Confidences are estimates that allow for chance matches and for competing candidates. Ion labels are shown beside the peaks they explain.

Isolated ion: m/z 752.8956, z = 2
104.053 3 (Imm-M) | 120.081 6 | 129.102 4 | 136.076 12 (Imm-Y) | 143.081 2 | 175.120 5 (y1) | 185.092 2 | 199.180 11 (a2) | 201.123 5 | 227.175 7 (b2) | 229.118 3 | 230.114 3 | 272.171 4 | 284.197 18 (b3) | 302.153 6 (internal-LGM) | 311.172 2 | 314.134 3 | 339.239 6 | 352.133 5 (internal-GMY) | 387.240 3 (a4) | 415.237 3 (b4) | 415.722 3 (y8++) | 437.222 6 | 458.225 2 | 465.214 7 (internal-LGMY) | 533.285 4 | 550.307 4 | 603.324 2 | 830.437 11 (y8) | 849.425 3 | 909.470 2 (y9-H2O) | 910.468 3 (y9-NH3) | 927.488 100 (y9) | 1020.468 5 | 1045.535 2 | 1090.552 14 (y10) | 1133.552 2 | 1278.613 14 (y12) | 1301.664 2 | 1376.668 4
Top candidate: ILGMYPPATIASDR
Probability: 90%
Close rivals: n/a
Chemical formula: C67H109N17O20S
Calculated monoisotopic mass: 1503.7755 Da
Precursor error: +0.7 ppm
Explained intensity: 75%
Bond coverage: 6 of 13
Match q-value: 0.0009
Protein: Acid phosphatase (NEMVEDRAFT_v1g239170, A7RLP2)
Location: 170-183
Species: Nematostella vectensis

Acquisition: Source species: Nematostella vectensis. Proteolysis was carried out with trypsin. These spectra were measured on Q Exactive. Processing: isotope clusters collapsed and converted to charge 1; other peaks left as measured.